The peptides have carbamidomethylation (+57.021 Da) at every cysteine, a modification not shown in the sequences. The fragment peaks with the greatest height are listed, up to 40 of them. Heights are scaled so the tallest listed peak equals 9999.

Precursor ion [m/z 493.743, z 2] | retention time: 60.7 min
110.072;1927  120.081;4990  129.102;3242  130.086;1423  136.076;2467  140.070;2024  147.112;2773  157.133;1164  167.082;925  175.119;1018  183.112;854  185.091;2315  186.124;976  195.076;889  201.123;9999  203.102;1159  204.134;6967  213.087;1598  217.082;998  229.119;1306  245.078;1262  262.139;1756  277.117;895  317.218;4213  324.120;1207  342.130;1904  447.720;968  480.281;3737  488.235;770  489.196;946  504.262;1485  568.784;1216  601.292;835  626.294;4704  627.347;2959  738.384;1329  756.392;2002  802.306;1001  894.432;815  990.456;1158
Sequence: ETEFYLGK [0.99]
Modified residues: none; Calculated mass: 985.4757 Da; Matched intensity: 52%; Residues the ladder does not order: E1-T2
Peak labels: 120.08 imm. F; 129.10 y1-18; 130.09 y1-17; 136.08 imm. Y; 147.11 y1; 186.12 y2-18; 203.10 a2; 204.13 y2; 213.09 b2-18; 277.12 EF internal; 317.22 y3; 342.13 b3-18; 480.28 y4; 489.20 b4-18; 627.35 y5; 738.38 y6-18; 756.39 y6

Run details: Sampled organism(s): Cricetulus griseus. Conditions of this sample: strain: CHO-K1 (monoclonal antibody producing); material: cells; medium: SFM-II; treatment: 37 °C (no shift). Proteins were digested with trypsin. Fragmentation by HCD; spectra measured on Orbitrap Eclipse.